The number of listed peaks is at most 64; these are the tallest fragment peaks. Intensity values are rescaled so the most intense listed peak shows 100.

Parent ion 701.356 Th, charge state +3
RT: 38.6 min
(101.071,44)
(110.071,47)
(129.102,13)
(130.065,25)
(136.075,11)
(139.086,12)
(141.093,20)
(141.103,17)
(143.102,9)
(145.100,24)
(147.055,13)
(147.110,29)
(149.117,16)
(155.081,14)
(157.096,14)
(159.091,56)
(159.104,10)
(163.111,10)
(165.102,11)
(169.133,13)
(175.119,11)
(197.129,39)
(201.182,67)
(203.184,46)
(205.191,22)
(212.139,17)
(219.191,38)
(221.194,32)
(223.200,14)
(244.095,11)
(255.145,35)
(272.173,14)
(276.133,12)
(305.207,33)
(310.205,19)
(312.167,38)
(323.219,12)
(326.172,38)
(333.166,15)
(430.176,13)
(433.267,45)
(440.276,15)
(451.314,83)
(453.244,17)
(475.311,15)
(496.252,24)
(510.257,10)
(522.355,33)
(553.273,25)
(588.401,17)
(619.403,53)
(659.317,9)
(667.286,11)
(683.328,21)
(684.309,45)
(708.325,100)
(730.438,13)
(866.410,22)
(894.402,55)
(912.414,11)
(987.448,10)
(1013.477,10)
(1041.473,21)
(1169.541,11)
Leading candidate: [+304.2054]-QC[+57.0215]DWFQADQPAK[+304.2054] - 0.99
Calculated monoisotopic mass: 2101.0512 Da
Bonds covered: 8 of 11
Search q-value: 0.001
Order taken from the database: C2-D3, A7-Q9
Fragment matches: Q immonium (101.07), W immonium (159.09), y3 2+ (310.21), b1 (433.27), y1 (451.31), y2 (522.36), y3 (619.40), b3 (708.33), y4-NH3 (730.44), a4 (866.41), b4 (894.40), a5 (1013.48), b5 (1041.47), b6 (1169.54)

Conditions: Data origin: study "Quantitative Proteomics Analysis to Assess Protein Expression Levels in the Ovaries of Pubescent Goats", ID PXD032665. Organism of origin: Capra hircus. Recorded for this sample: strain: Anhui white goat; material: ovary; itraq mix: prepubertal and pubertal ovaries. The peptides come from proteins digested with trypsin. The instrument in this experiment was Q Exactive HF.